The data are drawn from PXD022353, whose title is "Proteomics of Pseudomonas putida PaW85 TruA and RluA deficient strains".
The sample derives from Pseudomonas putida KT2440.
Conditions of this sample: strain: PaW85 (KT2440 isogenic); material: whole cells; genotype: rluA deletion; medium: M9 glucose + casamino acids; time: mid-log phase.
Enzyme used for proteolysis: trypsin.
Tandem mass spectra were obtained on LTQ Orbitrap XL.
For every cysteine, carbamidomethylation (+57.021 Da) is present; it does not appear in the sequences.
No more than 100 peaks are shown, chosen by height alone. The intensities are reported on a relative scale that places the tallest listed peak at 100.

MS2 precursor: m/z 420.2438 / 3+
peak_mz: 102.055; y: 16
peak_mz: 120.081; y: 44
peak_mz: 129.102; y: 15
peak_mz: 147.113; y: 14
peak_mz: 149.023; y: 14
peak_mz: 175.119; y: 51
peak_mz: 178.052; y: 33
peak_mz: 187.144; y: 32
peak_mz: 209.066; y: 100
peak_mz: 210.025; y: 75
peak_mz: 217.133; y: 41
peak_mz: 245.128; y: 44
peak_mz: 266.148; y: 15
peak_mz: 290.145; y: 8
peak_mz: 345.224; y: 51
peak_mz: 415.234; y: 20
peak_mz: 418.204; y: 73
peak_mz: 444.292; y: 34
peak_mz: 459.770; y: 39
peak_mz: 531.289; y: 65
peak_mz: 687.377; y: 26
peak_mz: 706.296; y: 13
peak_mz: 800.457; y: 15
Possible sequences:
1) LTPFLGVLQDR - 99%
Modifications: none; Formula: C58H95N15O16; Calculated monoisotopic mass: 1257.7081 Da; Precursor error: +1.1 ppm; Bonds covered: 6 of 10; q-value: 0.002; Precursor neutral mass: 1257.710 Da
Fragment annotation: y3 418.204, y4 531.289, y1 175.119, immonium F 120.081, a2 187.144, y6 687.377, internal-PFLG 415.234, y7 800.457, y4²⁺ 266.148, y2 290.145